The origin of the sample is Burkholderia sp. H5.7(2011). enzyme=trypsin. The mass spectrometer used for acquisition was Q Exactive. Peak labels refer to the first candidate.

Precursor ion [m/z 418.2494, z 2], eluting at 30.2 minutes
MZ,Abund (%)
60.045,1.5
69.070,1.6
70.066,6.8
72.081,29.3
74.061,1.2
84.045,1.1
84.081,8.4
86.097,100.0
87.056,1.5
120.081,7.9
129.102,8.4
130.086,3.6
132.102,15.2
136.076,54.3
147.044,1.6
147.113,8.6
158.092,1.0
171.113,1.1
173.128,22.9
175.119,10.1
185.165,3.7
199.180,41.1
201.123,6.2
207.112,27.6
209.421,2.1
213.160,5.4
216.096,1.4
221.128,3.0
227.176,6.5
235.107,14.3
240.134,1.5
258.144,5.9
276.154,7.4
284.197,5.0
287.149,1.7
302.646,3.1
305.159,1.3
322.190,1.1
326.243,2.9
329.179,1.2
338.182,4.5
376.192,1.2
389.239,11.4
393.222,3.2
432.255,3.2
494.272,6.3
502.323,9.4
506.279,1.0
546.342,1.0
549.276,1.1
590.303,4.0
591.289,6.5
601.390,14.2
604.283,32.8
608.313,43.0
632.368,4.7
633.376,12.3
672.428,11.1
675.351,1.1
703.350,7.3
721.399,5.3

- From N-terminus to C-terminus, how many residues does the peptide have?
  It has 7 residues.

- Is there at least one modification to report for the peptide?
  None to report.

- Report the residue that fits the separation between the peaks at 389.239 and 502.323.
  gap=113.084; residue=leucine or isoleucine (L/I); residue mass=113.084

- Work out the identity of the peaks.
  147.113 -> y1+, 276.154 -> y2+, 389.239 -> y3+, 502.323 -> y4+, 601.390 -> y5+, 672.428 -> y6+, 235.107 -> b2+, 129.102 -> y1-H2O+, 130.086 -> y1-NH3+, 258.144 -> y2-H2O+, 207.112 -> a2+, 171.113 -> AV internal, 185.165 -> VI-CO internal, 213.160 -> VI internal, 284.197 -> AVI internal, 326.243 -> VII internal, 72.081 -> imm V, 84.045 -> imm E-H2O, 84.081 -> imm K-NH3, 86.097 -> imm L/I, 136.076 -> imm Y

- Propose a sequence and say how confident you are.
  YAVIIEK (confidence 0.99)
Probable co-eluting peptide: LINTAFR/2 at m/z 417.75, with 175.119 -> y1+, 227.176 -> b2+, 393.222 -> y3+, 494.272 -> y4+, 608.313 -> y5+, 721.399 -> y6+